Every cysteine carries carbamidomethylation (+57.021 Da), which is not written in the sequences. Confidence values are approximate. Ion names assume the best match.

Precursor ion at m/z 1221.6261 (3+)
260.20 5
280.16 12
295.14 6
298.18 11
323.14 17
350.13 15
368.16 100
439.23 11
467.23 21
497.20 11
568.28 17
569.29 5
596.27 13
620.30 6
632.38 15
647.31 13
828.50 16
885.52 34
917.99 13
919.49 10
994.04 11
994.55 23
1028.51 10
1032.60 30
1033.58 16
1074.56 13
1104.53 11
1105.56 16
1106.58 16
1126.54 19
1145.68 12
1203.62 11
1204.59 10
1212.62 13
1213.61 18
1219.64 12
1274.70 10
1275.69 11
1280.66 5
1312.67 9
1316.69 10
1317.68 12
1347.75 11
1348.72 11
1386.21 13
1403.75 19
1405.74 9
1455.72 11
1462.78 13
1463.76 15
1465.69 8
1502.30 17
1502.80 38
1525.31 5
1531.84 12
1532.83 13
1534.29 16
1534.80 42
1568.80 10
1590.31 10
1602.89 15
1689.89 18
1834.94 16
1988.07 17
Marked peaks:
260.20: y(2)
632.38: y(5)
828.50: y(7)
885.52: y(8)
1032.60: y(9)
1145.68: y(10)
1274.70: y(11)
1403.75: y(12)
1531.84: y(13)
1602.89: y(14)
1534.29: y(27)²⁺
368.16: b(3)
467.23: b(4)
596.27: b(5)
1525.31: y(27)-H2O²⁺
1590.31: y(28)-NH3²⁺
439.23: a(4)
568.28: a(5)
280.16: int. PTV-H2O
298.18: int. PTV
350.13: int. FSD
1532.83: y(13) M+1
1534.80: y(27)²⁺ M+1
Candidate: GYFVEPTVFSDVKDDM(ox)TIAKEEIFGPVMQIIK (confidence 90%)
Mods: oxidation on M16
Elemental formula: C168H260N36O51S2
Calculated mass: 3661.8300 Da
Mass error: +7.2 ppm
Backbone bonds with an ion: 13 of 31
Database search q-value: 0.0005
Protein match: aldehyde dehydrogenase (NAD(+)) (DPMN_103504, A0A9D4HA63)
Position in protein: 398-429
Species: Dreissena polymorpha
Neutral mass: 3661.856 Da

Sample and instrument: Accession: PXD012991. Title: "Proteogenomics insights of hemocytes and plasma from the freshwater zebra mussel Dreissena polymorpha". Source organism: Dreissena polymorpha. The protease used was trypsin. The mass spectrometer was Q Exactive.